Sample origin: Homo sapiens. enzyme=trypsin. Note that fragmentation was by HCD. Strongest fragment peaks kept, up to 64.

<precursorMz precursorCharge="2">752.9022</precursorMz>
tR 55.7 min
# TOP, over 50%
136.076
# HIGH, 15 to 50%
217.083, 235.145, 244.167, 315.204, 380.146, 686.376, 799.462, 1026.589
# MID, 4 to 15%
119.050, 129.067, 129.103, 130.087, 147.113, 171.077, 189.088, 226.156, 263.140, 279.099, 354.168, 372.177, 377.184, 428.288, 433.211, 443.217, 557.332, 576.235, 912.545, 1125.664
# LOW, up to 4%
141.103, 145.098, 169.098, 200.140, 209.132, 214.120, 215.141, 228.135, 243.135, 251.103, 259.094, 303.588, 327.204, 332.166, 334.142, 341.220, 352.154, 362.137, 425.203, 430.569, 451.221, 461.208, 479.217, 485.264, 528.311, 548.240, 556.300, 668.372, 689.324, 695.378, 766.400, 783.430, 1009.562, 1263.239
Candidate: TDYVNLIQ(deam)ELAPK (99%)
Molecular formula: C68H109N15O23
Calculated mass: 1503.7821 Da
Precursor error: +5.2 ppm
Explained intensity: 89%
Precursor neutral mass: 1503.790 Da
Order not shown by the fragments: T1-D2
Peaks accounted for:
imm Y 136.076
y2 244.167
b3 380.146
b2 217.083
y7 799.462
y9 1026.589
y6 686.376
y3 315.204
internal-YV-CO 235.145
y2-H2O 226.156
y1-H2O 129.103
y1 147.113
a2 189.088
y5 557.332
y4 428.288
internal-YVN 377.184
b5-NH3 576.235
internal-IQ(deam)E-H2O 354.168
y1-NH3 130.087
y10 1125.664
internal-Q(deam)ELA 443.217
y8 912.545
internal-DY 279.099
internal-YV 263.140
internal-IQ(deam)E 372.177
internal-AP 169.098
b3-H2O 362.137
internal-NL-CO 200.140
internal-NL 228.135
internal-NLI 341.220
internal-DY-CO 251.103
internal-VNL 327.204
b4 479.217
b4-H2O 461.208
internal-VN 214.120
y9-NH3 1009.562
internal-IQ(deam) 243.135
internal-LIQ(deam)E 485.264
b6-NH3 689.324
internal-AP-CO 141.103
internal-Q(deam)E 259.094
internal-IQ(deam)-CO 215.141
a3 352.154
a4 451.221